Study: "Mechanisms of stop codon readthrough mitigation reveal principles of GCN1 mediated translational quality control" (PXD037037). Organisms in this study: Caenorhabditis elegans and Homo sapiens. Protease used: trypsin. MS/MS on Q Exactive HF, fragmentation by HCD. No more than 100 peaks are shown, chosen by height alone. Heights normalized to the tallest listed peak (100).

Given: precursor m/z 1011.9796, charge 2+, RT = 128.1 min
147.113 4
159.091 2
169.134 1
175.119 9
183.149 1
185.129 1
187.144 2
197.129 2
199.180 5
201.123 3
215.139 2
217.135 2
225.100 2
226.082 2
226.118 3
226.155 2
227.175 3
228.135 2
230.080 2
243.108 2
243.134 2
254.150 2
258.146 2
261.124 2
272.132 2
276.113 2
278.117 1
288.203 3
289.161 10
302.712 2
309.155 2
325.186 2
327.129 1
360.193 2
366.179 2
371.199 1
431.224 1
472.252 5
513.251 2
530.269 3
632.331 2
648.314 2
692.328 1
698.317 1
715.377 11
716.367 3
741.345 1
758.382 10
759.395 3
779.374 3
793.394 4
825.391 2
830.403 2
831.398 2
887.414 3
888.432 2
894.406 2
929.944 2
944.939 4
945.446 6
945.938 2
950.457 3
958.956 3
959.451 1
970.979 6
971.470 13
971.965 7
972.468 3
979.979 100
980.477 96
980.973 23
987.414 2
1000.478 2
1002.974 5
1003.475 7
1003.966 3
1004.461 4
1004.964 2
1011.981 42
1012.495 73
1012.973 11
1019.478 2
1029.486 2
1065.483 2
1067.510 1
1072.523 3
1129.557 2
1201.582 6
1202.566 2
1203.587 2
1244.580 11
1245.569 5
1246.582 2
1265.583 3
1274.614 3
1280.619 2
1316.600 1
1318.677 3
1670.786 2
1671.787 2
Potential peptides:
#1 FPERIDELEDM(ox)LTENR - 0.99
Mods: oxidation on M11; Formula: C85H135N23O32S; Share of listed intensity explained: 58%; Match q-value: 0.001; Protein match: Probable NADH dehydrogenase [ubiquinone] iron-sulfur protein 2, mitochondrial (gas-1, Q93873); Location: 270-285; Organism: Caenorhabditis elegans; Measured neutral mass: 2021.945 Da
Peaks accounted for: y1 = 175.119 | a2 = 217.135 | y2-NH3 = 272.132 | y2 = 289.161 | b4-NH3 = 513.251 | b4 = 530.269 | y5 = 632.331 | y6-CH4SO = 715.377 | b6-NH3 = 741.345 | b6 = 758.382 | y6 = 779.374 | y13-CH4SO++ = 793.394 | y13++ = 825.391 | y7-CH4SO = 830.403 | b7 = 887.414 | y7 = 894.406 | y15-NH3++ = 929.944 | parent-CH4SO++ = 979.979 | parent-CH4SO++ 13C = 980.477 | parent-CH4SO++ 13C2 = 980.973 | parent-H2O++ = 1002.974 | parent-H2O++ 13C = 1003.475 | parent++ = 1011.981 | y9-CH4SO = 1072.523 | b9 = 1129.557 | b10 = 1244.580 | y10 = 1265.583 | y11-CH4SO = 1316.600 | b14-CH4SO = 1670.786 | b14-CH4SO 13C = 1671.787